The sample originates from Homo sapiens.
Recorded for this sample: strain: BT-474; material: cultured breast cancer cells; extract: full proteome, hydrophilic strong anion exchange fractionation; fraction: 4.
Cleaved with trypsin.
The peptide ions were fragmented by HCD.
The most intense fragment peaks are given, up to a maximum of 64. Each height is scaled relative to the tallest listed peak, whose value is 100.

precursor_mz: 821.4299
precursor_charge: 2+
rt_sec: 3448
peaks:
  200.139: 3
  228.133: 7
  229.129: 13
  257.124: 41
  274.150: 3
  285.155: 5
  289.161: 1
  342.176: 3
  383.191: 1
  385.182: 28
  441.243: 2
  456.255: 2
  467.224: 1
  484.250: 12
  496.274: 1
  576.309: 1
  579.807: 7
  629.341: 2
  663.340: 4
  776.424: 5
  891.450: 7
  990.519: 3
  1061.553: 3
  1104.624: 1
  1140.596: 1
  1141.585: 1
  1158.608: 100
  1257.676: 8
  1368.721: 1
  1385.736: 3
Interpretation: [Carbamyl]-GGVQVPAVDISSSLGGR
Chance of being right: 99%
Mods: carbamylation on the N-terminus
Elemental formula: C68H116N22O25
Precursor error: -1.8 ppm
Cleavages seen: 10 of 16
Protein: Neuroblast differentiation-associated protein AHNAK (AHNAK, Q09666)
Residues: 271-287
Measured neutral mass: 1640.845 Da
Residues whose order the peaks leave open: G1-V3, S12-L14, G15-R17
Interpreted peaks: 289.161 is y3, 576.309 is y6, 663.340 is y7, 776.424 is y8, 891.450 is y9, 990.519 is y10, 1061.553 is y11, 1158.608 is y12, 579.807 is y12^2, 1257.676 is y13, 629.341 is y13^2, 1385.736 is y14, 257.124 is b3, 385.182 is b4, 484.250 is b5, 1140.596 is y12-H2O, 1141.585 is y12-NH3, 467.224 is b5-NH3, 229.129 is a3, 456.255 is a5, 200.139 is VQ-CO internal, 228.133 is VQ internal, 285.155 is GVQ internal, 383.191 is PAVD internal, 496.274 is PAVDI internal